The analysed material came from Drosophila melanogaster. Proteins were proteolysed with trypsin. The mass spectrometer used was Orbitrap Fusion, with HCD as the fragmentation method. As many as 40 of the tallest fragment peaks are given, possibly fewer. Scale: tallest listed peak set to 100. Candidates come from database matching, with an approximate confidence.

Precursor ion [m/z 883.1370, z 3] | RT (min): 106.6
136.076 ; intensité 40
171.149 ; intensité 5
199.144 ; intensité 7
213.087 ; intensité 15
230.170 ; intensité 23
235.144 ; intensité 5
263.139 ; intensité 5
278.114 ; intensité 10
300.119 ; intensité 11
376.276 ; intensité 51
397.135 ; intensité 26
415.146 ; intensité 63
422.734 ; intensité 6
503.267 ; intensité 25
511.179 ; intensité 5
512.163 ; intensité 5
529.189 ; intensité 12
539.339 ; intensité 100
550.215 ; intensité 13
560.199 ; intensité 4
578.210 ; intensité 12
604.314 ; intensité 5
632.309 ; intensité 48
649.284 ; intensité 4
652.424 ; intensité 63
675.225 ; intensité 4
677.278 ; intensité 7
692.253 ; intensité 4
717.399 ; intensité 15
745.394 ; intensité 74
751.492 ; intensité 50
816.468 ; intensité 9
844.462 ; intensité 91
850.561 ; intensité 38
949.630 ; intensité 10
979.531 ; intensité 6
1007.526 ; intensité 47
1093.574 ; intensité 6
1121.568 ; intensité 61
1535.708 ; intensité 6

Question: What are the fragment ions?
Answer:
mz,ion
376.276,y1
539.339,y2
652.424,y3
751.492,y4
850.561,y5
949.630,y6
503.267,b3
632.309,b4
745.394,b5
844.462,b6
1007.526,b7
1121.568,b8
1535.708,b12
604.314,a4
717.399,a5
816.468,a6
979.531,a7
1093.574,a8
171.149,int VV-CO
199.144,int VV
213.087,int PD
235.144,int VY-CO
263.139,int VY
278.114,int YN
300.119,int PDS
415.146,int PDSD
578.210,int PDSDY
677.278,int PDSDYV
136.076,immonium Y
230.170,cleaved tag

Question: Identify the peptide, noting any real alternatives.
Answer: [TMT6plex]-GTDEIVYNPDSDYVVVIYK[TMT6plex]
Probability: 0.99

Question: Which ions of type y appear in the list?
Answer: y1, y2, y3, y4, y5 and y6.